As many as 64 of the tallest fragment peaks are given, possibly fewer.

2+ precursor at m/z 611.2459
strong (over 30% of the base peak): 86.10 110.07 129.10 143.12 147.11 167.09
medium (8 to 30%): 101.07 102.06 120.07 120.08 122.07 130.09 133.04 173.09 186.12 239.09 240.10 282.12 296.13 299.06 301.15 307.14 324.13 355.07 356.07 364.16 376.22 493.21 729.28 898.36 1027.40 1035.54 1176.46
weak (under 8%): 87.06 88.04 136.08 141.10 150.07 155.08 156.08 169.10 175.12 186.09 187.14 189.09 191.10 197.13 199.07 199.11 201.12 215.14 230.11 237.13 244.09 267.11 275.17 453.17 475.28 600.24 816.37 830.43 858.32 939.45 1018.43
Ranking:
- [Carbamidomethyl]-HEEFEEGC[Carbamidomethyl]K	0.55
- H[Carbamidomethyl]EEFEEGC[Carbamidomethyl]K	0.35
These differ only in where the modification sits.
Neutral mass: 1220.477 Da
Assignments, taking the likeliest candidate: 147.11: y1, 307.14: y2, 364.16: y3, 493.21: y4, 898.36: y7, 1027.40: y8, 324.13: b2, 453.17: b3, 600.24: b4, 729.28: b5, 858.32: b6, 129.10: y1-H2O, 130.09: y1-NH3, 167.09: a1, 296.13: a2, 102.06: imm E, 110.07: imm H, 120.08: imm F, 133.04: imm C(cam)

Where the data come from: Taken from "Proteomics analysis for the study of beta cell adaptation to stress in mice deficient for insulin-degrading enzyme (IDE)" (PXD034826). The sample was prepared from Mus musculus. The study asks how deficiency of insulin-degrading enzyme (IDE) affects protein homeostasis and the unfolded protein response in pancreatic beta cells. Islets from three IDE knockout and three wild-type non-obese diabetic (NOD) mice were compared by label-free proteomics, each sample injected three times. Sample details: strain: NOD; material: pancreatic islets. The enzyme used for digestion was trypsin. Instrument | timsTOF. These are deconvoluted peaks, so an ion of higher charge, the precursor included, can appear at its 1+ m/z.